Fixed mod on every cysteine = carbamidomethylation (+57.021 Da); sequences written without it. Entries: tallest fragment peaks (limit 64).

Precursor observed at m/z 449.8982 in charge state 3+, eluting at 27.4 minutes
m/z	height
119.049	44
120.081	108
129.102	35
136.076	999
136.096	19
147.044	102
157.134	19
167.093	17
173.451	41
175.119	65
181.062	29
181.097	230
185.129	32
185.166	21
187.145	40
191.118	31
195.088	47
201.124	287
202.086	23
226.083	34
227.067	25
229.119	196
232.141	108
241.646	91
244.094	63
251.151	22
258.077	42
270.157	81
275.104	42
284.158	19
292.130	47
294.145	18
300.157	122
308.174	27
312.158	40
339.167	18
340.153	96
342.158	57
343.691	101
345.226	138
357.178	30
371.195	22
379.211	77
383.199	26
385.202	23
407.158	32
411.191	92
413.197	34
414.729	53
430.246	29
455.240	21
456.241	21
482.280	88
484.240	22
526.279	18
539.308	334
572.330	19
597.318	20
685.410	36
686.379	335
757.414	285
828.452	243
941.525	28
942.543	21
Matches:
* YQDLAAFGHIGR (confidence 99%)
Modified residues: none | Formula: C61H90N18O17 | Monoisotopic mass: 1346.6731 Da | Explained intensity: 75% | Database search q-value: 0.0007 | Species: Fusobacterium nucleatum | Measured neutral mass: 1346.673 Da
Marked peaks: 120.081 [imm F], 136.076 [imm Y], 157.134 [int LA-CO], 167.093 [int GH-CO], 175.119 [y1], 185.129 [int LA], 195.088 [int GH], 201.124 [int DL-CO], 229.119 [int DL], 232.141 [y2], 241.646 [y4++], 244.094 [int QD], 251.151 [int HI], 270.157 [y5++], 275.104 [b2-NH3], 292.130 [b2], 300.157 [int DLA], 308.174 [int GHI], 342.158 [int FGH], 343.691 [y6++], 345.226 [y3], 357.178 [int QDL], 371.195 [int DLAA], 379.211 [y7++], 407.158 [b3], 413.197 [int AFGH], 414.729 [y8++], 455.240 [int FGHI], 539.308 [y5], 686.379 [y6], 757.414 [y7], 828.452 [y8]

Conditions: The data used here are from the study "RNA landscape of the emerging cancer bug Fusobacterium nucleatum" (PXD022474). This sample is of Fusobacterium nucleatum subsp. nucleatum ATCC 23726 origin. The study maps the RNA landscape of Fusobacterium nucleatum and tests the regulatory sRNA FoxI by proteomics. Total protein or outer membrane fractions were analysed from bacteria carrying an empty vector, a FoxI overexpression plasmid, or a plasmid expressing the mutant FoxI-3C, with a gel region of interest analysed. Experimental condition: strain: ATCC 23726. Digestion enzyme: trypsin. Fragmentation: HCD; instrument: Orbitrap Fusion.